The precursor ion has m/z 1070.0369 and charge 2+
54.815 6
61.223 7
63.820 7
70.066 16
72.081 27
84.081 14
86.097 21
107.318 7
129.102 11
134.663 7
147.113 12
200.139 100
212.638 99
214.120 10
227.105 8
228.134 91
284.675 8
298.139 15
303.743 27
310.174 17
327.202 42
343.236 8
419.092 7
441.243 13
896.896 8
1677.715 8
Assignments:
- a2+, 200.139
- b2+, 228.134
- b3+, 327.202
- immonium V, 72.081
- immonium L/I, 86.097
- y2+, 310.174
- immonium P, 70.066
- internal PEA, 298.139
- immonium K-NH3, 84.081
- b4+, 441.243
- y1+, 147.113
- y1-H2O+, 129.102
Candidate: NIVNPEAQITLYTGEADYK (90%)
Precursor mass error: +2.8 ppm | Protein's organism: Fructobacillus tropaeoli

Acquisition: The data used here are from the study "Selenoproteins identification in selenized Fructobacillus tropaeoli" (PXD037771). Source species: Fructobacillus tropaeoli. Cell-free extract separated by SEC (Superdex 200) with ICP-MS detection of Se; main peak collected, reduced (DTT), alkylated (iodoacetamide), trypsin digested on filter; nanoLC C18 90 min gradient, Q Exactive HF MS/MS. Sample details: strain: CRL 2034; material: cell-free extract; medium: MRSf; time: 24 h growth; extract: size-exclusion chromatography selenium peak fraction, trypsin digest. Proteins were subjected to digestion with trypsin. Fragmentation by HCD; spectra measured on Q Exactive HF.